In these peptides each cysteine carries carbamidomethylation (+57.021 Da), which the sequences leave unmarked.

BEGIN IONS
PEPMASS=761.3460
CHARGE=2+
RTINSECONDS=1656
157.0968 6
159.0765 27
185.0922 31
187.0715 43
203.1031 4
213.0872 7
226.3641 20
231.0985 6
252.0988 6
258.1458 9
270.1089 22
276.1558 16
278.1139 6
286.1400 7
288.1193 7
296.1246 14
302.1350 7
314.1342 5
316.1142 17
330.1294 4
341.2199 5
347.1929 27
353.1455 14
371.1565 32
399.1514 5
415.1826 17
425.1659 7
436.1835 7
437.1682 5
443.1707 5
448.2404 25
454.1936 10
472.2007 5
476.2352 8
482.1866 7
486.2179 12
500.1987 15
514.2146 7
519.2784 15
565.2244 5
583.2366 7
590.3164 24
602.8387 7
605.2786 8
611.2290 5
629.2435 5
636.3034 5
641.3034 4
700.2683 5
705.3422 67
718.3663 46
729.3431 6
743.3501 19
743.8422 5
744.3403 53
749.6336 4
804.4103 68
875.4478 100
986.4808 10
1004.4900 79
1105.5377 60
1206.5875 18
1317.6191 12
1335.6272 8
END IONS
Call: GET(+27.99)TTEAVDAATAEK, 50%; alternatively GETT(+27.99)TEAVDAATAEK, 35%
Protein match: Immunoglobulin G-binding protein G (spg, P06654)
Measured neutral mass: 1520.677 Da
Identified fragments, assuming the first: a2 = 159.0765, TT-H2O internal = 185.0922, b2 = 187.0715, TT internal = 203.1031, T(+27.99)T-H2O internal = 213.0872, T(+27.99)T internal = 231.0985, y2-H2O = 258.1458, y2 = 276.1558, AVD internal = 286.1400, a3 = 288.1193, TEA internal = 302.1350, b3 = 316.1142, y3 = 347.1929, b4-H2O = 399.1514, EAVD internal = 415.1826, y4 = 448.2404, b5-H2O = 500.1987, y5 = 519.2784, y6 = 590.3164, b6-H2O = 629.2435, y7 = 705.3422, y8 = 804.4103, y9 = 875.4478, y10-H2O = 986.4808, y10 = 1004.4900, y11 = 1105.5377, y12 = 1206.5875, y13-H2O = 1317.6191, y13 = 1335.6272

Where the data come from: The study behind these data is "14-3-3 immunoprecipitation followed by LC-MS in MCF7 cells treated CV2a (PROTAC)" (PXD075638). The origin of the sample is Homo sapiens. Proteins were digested with trypsin. Acquired on Orbitrap Exploris 480 with HCD.